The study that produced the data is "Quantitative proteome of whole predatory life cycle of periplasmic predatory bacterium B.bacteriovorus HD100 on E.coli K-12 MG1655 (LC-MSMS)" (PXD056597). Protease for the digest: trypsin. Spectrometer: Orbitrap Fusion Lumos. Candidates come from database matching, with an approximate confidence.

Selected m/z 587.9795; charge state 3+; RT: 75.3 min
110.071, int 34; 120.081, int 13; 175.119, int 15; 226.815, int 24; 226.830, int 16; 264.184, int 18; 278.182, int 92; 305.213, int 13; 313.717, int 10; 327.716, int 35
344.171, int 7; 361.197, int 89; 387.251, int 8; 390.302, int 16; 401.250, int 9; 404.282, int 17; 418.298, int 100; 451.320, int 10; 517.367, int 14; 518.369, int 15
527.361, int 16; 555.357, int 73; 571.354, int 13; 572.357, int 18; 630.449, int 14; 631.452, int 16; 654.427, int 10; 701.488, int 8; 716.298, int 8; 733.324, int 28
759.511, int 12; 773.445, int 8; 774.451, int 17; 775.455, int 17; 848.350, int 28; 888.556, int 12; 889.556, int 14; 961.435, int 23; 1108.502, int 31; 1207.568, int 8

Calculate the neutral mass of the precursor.
Subtract 1.00728 from the m/z and multiply the result by 3: 1760.917 Da.

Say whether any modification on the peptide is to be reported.
Yes, the peptide bears a TMTpro tag on the N-terminus.

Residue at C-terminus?
Arginine (R)

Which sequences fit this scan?
[TMTpro]-LHVFLDQEDWR (confidence 99%)

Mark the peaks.
y1+ = 175.119, y2+ = 361.197, y5+ = 733.324, y6+ = 848.350, y7+ = 961.435, y8+ = 1108.502, y9+ = 1207.568, b1+ = 418.298, b2+ = 555.357, b2++ = 278.182, b3+ = 654.427, b3++ = 327.716, b4++ = 401.250, y2-NH3+ = 344.171, y5-NH3+ = 716.298, a1+ = 390.302, a2+ = 527.361, immonium H = 110.071, immonium F = 120.081, whole tag = 305.213